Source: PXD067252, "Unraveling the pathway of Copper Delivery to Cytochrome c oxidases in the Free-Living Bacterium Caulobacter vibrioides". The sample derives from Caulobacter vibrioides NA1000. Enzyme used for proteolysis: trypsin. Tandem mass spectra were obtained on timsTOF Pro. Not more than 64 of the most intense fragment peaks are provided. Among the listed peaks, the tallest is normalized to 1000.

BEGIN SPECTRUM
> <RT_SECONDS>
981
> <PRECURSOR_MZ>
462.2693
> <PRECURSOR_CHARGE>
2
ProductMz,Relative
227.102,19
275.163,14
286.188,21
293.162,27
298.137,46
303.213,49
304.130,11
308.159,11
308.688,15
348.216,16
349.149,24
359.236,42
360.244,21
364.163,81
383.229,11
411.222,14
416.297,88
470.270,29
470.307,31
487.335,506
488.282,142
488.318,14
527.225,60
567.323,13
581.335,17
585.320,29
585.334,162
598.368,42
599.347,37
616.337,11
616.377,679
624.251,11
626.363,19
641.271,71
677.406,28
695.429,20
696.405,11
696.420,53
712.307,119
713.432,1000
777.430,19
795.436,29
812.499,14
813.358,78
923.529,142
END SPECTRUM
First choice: [-18.0106]-EVPEAIRK
Match confidence: 90%
Mods: cyclisation to pyroglutamate on the N-terminus | Formula: C41H70N12O12 | Mass error: +0.5 ppm | Explained intensity: 72% | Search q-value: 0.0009 | Organism: Caulobacter vibrioides | Order not fixed by the main ion series: none
Fragment assignments:
  227.102 PE internal
  286.188 y2-NH3
  298.137 PEA internal
  303.213 y2
  308.159 b3
  308.688 y5²⁺
  348.216 y6-H2O²⁺
  411.222 PEAI internal
  416.297 y3
  470.270 EAIR internal
  470.307 y4-NH3
  487.335 y4
  567.323 PEAIR internal
  598.368 y5-H2O
  599.347 y5-NH3
  616.377 y5
  695.429 y6-H2O
  696.405 y6-NH3
  713.432 y6
  777.430 b7
  812.499 y7
  923.529 p